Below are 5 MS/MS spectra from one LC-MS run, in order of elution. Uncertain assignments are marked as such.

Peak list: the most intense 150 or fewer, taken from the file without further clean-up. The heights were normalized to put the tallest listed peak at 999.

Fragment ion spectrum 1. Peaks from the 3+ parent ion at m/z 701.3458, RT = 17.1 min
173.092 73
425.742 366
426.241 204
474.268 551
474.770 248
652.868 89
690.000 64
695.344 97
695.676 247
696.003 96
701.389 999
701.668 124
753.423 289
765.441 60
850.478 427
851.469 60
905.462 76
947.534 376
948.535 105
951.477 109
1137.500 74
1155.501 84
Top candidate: none found

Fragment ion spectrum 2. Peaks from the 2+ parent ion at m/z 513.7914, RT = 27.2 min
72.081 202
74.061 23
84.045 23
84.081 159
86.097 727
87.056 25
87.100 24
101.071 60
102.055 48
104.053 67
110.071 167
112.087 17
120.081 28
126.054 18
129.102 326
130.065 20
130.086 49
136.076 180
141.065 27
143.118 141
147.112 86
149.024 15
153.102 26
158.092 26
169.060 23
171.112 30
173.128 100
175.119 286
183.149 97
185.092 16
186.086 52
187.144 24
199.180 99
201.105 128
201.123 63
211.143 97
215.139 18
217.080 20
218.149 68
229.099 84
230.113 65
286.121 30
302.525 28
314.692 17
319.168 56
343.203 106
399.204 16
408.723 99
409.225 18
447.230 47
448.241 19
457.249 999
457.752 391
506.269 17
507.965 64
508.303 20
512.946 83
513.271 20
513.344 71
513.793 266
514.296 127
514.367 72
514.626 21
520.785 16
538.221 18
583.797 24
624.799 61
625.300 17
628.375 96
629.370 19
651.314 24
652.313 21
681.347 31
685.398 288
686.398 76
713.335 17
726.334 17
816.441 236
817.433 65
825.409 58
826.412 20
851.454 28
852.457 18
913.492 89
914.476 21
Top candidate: unknown

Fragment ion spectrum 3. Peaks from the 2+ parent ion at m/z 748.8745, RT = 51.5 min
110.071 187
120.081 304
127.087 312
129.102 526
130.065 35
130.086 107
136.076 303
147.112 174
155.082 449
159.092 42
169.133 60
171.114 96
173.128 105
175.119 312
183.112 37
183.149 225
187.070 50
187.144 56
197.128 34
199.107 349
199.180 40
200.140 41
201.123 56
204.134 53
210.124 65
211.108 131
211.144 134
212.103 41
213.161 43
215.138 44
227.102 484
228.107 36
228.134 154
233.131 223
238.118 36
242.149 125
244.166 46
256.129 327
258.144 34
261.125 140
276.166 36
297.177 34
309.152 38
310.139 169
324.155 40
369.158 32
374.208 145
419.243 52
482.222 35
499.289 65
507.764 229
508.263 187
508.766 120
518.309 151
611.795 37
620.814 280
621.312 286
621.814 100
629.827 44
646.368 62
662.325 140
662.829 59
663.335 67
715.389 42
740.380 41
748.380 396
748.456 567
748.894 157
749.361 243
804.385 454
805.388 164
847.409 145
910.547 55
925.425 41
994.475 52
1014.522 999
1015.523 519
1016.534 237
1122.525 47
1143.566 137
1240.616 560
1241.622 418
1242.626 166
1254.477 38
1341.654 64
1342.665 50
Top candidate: no peptide assigned

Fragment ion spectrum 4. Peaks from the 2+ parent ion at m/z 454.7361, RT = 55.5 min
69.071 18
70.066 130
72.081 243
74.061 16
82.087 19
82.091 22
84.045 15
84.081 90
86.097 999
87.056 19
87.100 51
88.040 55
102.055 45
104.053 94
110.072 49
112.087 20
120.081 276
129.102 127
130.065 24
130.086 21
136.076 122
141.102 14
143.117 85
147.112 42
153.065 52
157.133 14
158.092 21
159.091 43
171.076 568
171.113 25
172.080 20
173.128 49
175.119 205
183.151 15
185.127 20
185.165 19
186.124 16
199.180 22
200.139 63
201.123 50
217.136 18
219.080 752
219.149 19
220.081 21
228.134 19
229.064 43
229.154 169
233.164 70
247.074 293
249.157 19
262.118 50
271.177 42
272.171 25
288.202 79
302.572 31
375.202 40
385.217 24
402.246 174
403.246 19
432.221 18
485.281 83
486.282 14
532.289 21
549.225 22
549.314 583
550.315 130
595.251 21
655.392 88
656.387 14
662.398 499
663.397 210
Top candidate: (ac)-M(ox)GLFNLR (confidence 0.80)
Assigned peaks:
ion	m/z
immonium L/I	86.097
a2	219.080
y4	549.314
y5	662.398
b2	247.074
immonium F	120.081
y5 isotope	663.397
y1	175.119
y3	402.246
y4 isotope	550.315
immonium M	104.053
int. GL-CO	143.117
y2	288.202
int. NL-CO	200.139
immonium L/I isotope	87.100
int. FN	262.118
b2-H2O	229.064
y2-NH3	271.177
int. LFN	375.202
int. GL	171.113
y3-NH3	385.217
y4-NH3	532.289
y1-NH3	158.092
a2 isotope	220.081
immonium R-NH3	112.087
immonium N	87.056
int. NL	228.134
y3 isotope	403.246
int. GLFN	432.221

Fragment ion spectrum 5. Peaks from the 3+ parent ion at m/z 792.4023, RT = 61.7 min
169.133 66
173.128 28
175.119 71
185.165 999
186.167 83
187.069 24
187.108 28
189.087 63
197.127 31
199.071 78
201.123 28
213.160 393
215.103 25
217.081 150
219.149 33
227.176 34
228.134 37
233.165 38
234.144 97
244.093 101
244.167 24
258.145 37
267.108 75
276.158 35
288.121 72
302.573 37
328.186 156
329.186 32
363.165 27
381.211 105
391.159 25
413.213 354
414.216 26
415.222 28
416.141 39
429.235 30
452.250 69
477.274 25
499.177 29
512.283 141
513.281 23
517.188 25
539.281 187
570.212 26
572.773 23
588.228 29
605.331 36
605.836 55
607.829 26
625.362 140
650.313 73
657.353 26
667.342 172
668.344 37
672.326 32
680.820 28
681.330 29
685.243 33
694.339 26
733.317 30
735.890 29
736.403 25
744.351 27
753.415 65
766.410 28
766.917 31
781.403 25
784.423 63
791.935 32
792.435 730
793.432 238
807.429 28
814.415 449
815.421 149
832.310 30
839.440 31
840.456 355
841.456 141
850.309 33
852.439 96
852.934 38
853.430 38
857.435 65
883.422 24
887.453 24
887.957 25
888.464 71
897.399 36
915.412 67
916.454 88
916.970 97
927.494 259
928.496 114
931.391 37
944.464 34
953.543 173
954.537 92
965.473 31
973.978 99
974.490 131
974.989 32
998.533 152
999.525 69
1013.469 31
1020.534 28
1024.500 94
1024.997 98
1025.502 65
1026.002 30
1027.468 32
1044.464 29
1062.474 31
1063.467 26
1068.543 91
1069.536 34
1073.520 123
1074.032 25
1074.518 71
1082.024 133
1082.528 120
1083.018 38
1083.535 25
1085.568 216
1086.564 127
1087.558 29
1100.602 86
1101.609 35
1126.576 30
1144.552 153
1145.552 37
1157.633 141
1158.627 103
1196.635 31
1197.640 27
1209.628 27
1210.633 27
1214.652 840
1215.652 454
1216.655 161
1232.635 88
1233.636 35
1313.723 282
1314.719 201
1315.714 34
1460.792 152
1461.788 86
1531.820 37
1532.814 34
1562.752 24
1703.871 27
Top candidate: unknown

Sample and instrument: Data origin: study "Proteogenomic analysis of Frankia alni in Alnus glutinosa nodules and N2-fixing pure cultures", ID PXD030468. Recorded for this sample: organism: Frankia alni; strain: ACN14a. The peptides come from proteins digested with trypsin. MS instrument: Q Exactive HF.